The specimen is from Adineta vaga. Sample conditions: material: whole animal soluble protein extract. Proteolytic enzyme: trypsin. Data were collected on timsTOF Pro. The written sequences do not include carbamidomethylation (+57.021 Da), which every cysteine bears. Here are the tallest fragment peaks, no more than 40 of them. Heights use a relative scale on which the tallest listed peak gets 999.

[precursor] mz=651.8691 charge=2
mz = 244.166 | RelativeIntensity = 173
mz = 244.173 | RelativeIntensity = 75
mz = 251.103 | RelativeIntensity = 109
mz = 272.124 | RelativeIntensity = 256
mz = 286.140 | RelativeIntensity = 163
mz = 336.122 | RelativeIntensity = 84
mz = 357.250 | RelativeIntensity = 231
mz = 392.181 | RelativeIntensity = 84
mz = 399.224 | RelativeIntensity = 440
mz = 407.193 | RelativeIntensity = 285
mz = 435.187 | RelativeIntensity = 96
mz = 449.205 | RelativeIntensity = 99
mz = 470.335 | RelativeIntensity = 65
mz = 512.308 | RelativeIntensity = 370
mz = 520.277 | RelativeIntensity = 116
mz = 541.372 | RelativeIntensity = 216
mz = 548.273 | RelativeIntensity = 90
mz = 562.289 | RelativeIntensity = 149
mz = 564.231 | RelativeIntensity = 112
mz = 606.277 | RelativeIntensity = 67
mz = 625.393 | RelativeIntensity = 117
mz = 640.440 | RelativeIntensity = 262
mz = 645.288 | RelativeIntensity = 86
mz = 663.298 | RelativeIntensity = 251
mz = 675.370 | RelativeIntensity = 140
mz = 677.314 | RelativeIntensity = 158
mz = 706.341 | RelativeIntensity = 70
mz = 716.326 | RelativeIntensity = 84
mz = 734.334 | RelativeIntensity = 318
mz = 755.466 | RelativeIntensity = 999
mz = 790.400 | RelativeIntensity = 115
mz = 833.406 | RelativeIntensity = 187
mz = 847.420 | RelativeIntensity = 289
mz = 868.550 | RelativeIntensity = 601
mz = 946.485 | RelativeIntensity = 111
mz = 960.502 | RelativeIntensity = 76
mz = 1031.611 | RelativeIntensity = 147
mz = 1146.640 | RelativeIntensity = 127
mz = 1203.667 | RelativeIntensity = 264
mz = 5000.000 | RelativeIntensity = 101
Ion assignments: 244.166 -> y2; 357.250 -> y3; 470.335 -> y4; 541.372 -> y5; 640.440 -> y6; 755.466 -> y7; 868.550 -> y8; 1031.611 -> y9; 1146.640 -> y10; 1203.667 -> y11; 272.124 -> b3; 435.187 -> b4; 548.273 -> b5; 663.298 -> b6; 833.406 -> b8; 946.485 -> b9; 645.288 -> b6-H2O; 407.193 -> a4; 520.277 -> a5; 286.140 -> int(DVA); 336.122 -> int(GDY); 392.181 -> int(DYL); 399.224 -> int(LDVA); 449.205 -> int(GDYL)
Match: VGDYLDVAIIPK
Estimated probability: 99%
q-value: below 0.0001; Stretches of unproven order: P11-K12